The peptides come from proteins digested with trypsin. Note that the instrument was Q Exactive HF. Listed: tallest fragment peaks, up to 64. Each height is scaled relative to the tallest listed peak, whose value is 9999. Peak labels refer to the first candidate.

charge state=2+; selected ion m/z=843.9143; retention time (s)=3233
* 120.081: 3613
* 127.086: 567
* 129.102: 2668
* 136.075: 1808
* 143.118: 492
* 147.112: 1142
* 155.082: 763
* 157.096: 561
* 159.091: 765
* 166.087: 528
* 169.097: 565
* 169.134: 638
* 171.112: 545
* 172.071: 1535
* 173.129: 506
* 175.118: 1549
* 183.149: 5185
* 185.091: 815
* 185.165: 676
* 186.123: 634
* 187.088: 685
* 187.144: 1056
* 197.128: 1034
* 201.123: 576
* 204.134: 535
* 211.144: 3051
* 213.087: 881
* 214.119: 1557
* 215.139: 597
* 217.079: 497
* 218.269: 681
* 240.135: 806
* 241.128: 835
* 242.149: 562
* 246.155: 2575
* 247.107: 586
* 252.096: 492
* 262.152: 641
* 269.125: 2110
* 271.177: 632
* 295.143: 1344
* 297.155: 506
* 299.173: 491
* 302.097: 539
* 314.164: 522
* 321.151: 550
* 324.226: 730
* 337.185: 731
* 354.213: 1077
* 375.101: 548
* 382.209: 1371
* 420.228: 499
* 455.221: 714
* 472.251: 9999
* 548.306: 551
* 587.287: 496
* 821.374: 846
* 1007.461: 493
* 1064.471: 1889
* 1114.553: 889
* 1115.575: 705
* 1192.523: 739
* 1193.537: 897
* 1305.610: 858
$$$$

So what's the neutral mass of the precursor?
Neutral mass = 2 × (m/z − 1.00728) = 1685.814 Da.

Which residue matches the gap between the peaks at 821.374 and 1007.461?
Spacing 186.087 -> tryptophan (W), residue mass 186.079.

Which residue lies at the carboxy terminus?
That is arginine (R).

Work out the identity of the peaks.
136.075: imm. Y, 159.091: imm. W, 172.071: b2, 175.118: y1, 241.128: a3, 246.155: y2, 252.096: b3-NH3, 269.125: b3, 299.173: int(IQG), 324.226: int(PII), 354.213: a4, 382.209: b4, 455.221: y4-NH3, 472.251: y4, 587.287: y5, 821.374: y7, 1007.461: y8, 1064.471: y9, 1192.523: y10, 1305.610: y11

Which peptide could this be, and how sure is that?
GNPIIQGWYADPEAR
Probability: 99%
Alternative assignments: none in contention

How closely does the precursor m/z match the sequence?
-1.3 ppm, based on a calculated m/z of 843.9154.

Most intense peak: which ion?
That peak, m/z 472.251, is y4: the last 4 residues (PEAR), charge 1+.

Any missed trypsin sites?
No missed cleavages.

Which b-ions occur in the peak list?
b2, b3 and b4.